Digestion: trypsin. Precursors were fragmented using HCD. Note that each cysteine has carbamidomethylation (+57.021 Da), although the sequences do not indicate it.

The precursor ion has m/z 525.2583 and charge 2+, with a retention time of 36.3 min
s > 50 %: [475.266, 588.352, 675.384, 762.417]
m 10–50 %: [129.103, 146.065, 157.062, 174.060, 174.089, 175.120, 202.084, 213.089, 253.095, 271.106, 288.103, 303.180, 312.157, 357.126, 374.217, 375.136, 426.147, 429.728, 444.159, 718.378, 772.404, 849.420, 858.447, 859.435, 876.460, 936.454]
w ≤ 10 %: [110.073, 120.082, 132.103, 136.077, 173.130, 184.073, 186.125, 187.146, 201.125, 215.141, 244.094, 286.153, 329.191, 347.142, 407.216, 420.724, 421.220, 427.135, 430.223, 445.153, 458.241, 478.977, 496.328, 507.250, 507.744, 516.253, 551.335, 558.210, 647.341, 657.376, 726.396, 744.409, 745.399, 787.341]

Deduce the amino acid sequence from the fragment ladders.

The uncharged mass of the precursor at m/z 525.2583 (2+) is 1048.502 Da.

For the y series, read from the C-terminus and start from water plus a proton (19.018):
y1 175.120: +156.102 = R
y2 303.180: +128.060 = Q
y3 374.217: +71.037 = A
y4 475.266: +101.049 = T
y5 588.352: +113.086 = L/I
y6 675.384: +87.032 = S
y7 762.417: +87.033 = S
y8 876.460: +114.043 = N
Last y ion to whole peptide (MH+): 173.05 = M with the terminal +42.01

b fragments, read from the N-terminus, starting with one proton (1.007):
b1 174.060: +173.053 = M with the terminal +42.01
b2 288.103: +114.043 = N
b3 375.136: +87.033 = S

The match is (ac)-MNSSLTAQR (calculated mass 1048.497 Da). The ladders do not distinguish L from I.

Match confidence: almost certain
Annotation: y1 175.120, y2 303.180, y3 374.217, y4 475.266, y5 588.352, y6 675.384, y7 762.417, y8 876.460, b1 174.060, b2 288.103, b3 375.136, y2-NH3 286.153, y4-NH3 458.241, y6-H2O 657.376, y6-H2O^2+ 329.191, y7-H2O 744.409, y8-H2O 858.447, y8-NH3 859.435, y8-H2O^2+ 429.728, y8-NH3^2+ 430.223, b3-H2O 357.126, b4-H2O 444.159, a1 146.065, a3 347.142, parent-H2O^2+ 516.253, int. SL-CO 173.130, int. NS-CO 174.089, int. NS-H2O 184.073, int. LT-CO 187.146, int. SL 201.125, int. NS 202.084, int. LT 215.141